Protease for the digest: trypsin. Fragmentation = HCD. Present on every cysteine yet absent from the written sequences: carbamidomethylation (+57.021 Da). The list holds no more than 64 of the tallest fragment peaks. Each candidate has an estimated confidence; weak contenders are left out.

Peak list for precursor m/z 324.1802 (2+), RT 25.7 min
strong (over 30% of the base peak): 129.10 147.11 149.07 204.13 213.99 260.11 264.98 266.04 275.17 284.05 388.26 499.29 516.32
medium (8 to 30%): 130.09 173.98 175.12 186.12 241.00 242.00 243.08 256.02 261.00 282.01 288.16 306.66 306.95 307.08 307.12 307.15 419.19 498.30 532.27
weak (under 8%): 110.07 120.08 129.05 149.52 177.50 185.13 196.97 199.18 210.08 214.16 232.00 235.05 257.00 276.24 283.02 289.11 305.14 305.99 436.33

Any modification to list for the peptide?
Negative.

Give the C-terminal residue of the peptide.
Lysine, K.

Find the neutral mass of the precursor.
M = (m/z − 1.00728) × 2 = 646.346 Da.

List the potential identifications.
MQIAGK
Match probability: 0.99

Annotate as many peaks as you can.
y1-H2O (129.10), y1-NH3 (130.09), y1 (147.11), int. IA (185.13), y2-H2O (186.12), y2 (204.13), b2-NH3 (243.08), b2 (260.11), y3 (275.17), y4 (388.26), y5-NH3 (499.29), y5 (516.32)

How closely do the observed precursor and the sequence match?
The error is -2.1 ppm relative to the theoretical m/z of 324.1809.

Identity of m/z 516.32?
m/z 516.32 is due to y5, that is, the last 5 residues (QIAGK), charge 1+.

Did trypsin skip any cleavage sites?
No, none.